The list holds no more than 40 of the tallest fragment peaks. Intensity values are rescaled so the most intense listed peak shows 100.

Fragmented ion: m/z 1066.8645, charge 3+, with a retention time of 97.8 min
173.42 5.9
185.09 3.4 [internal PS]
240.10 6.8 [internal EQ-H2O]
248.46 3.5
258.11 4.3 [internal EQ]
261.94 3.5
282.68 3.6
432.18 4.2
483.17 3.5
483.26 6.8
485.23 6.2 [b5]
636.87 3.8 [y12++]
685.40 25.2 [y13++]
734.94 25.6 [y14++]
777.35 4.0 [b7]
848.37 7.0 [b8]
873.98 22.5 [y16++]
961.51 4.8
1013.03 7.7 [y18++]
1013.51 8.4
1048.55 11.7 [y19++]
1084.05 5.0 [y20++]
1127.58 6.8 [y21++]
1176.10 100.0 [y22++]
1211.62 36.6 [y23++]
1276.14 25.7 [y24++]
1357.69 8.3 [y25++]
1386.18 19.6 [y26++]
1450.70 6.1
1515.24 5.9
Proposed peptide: AVEQGYEAPSAAYDYDVPPAGRPVPVPVQR
How sure: high
Precursor error: -2.0 ppm; Matched intensity: 85%; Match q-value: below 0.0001; Protein: Tetratricopeptide repeat protein (CLOSTASPAR_01073, C0CVS0); Position in protein: 222-251; Order not fixed by the main ion series: A1-Q4, Y13-D14, Y15-D16, P19-R30

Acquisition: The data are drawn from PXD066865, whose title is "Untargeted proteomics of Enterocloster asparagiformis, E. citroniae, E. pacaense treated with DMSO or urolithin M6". Sample conditions: material: cell lysate; treatment: vehicle (DMSO); time: 4 h. Cleaved with trypsin. Instrument | Orbitrap Fusion.